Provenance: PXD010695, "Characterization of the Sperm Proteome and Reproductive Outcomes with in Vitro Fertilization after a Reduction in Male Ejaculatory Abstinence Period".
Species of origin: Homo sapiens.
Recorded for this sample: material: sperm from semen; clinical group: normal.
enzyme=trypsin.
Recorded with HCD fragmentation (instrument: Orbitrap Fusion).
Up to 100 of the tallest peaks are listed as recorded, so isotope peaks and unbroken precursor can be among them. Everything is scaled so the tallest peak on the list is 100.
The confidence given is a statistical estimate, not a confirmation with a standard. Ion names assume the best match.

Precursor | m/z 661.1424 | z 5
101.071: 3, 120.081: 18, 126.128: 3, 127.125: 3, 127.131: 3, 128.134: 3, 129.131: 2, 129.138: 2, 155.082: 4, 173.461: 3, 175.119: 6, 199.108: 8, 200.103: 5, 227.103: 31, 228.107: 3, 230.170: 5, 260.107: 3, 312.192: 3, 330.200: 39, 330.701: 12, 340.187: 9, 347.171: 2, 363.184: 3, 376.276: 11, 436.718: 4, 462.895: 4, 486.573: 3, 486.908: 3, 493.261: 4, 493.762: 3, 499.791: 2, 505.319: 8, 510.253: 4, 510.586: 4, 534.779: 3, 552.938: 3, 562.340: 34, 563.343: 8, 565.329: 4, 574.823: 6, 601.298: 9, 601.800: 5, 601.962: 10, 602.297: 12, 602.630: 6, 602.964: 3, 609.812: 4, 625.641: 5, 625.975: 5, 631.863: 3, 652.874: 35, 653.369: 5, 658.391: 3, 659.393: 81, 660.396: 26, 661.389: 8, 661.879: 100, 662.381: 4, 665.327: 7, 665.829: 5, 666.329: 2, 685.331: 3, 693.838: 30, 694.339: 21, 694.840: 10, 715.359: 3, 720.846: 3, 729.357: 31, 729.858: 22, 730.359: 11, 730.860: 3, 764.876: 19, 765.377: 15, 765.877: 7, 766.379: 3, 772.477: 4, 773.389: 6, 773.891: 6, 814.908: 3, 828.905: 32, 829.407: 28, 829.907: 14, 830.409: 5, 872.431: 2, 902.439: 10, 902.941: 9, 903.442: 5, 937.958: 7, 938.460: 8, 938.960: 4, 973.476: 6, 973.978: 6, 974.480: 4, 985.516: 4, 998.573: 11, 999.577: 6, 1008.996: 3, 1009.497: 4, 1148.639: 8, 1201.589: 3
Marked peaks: [(659.393, "y(4)"), (330.200, "y(4)^2+"), (562.340, "y(3)"), (828.905, "b(13)^2+"), (729.357, "b(11)^2+"), (227.103, "internal PE"), (693.838, "b(10)^2+"), (829.407, "b(13)^2+ M+1"), (660.396, "y(4) M+1"), (729.858, "b(11)^2+ M+1"), (694.339, "b(10)^2+ M+1"), (764.876, "b(12)^2+"), (120.081, "F immonium"), (765.377, "b(12)^2+ M+1"), (829.907, "b(13)^2+ M+2"), (330.701, "y(4)^2+ M+1"), (730.359, "b(11)^2+ M+2"), (998.573, "y(7)"), (376.276, "y(1)"), (694.840, "b(10)^2+ M+2"), (902.439, "b(14)^2+"), (902.941, "b(14)^2+ M+1"), (340.187, "internal PEI"), (601.298, "b(8)^2+"), (199.108, "internal PE-CO"), (505.319, "y(2)"), (938.460, "b(15)^2+ M+1"), (563.343, "y(3) M+1"), (665.327, "b(9)^2+"), (937.958, "b(15)^2+"), (765.877, "b(12)^2+ M+2"), (973.978, "b(16)^2+ M+1"), (999.577, "y(7) M+1"), (973.476, "b(16)^2+"), (601.800, "b(8)^2+ M+1"), (903.442, "b(14)^2+ M+2"), (830.409, "b(13)^2+ M+3"), (230.170, "cleaved tag"), (200.103, "internal AQ"), (665.829, "b(9)^2+ M+1"), (974.480, "b(16)^2+ M+2"), (938.960, "b(15)^2+ M+2"), (565.329, "b(3)"), (493.261, "b(6)^2+"), (985.516, "b(6)"), (436.718, "b(5)^2+"), (155.082, "internal PG"), (772.477, "y(5)"), (1009.497, "b(17)^2+ M+1"), (534.779, "b(7)-H2O^2+"), (128.134, "reporter ion"), (685.331, "b(10)-NH3^2+"), (1008.996, "b(17)^2+"), (127.125, "reporter ion"), (720.846, "b(11)-NH3^2+"), (730.860, "b(11)^2+ M+3"), (228.107, "internal PE M+1"), (1201.589, "b(8)"), (127.131, "reporter ion"), (101.071, "Q immonium"), (766.379, "b(12)^2+ M+3"), (363.184, "b(4)^2+"), (493.762, "b(6)^2+ M+1"), (126.128, "reporter ion"), (260.107, "internal AMG"), (666.329, "b(9)^2+ M+2"), (129.131, "reporter ion"), (129.138, "reporter ion"), (872.431, "b(5)"), (347.171, "internal AQF"), (499.791, "y(7)^2+")]
Plausible peptides:
1. (+229.16)-TPHC(+57.02)FLTDQGAAQFAAAMGVPEIPGEK(+229.16) (prob. 0.99)
Elemental formula: C141[13C]8H231N35[15N]2O43S2; Calculated monoisotopic mass: 3300.6677 Da; Mass error: +2.4 ppm; Explained intensity: 73%; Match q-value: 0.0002; Protein match: Isoaspartyl peptidase/L-asparaginase (ASRGL1, Q7L266); Protein's organism: Homo sapiens; Measured neutral mass: 3300.676 Da; Order not fixed by the main ion series: T1-H3, T7-D8, M18-V20, P21-E22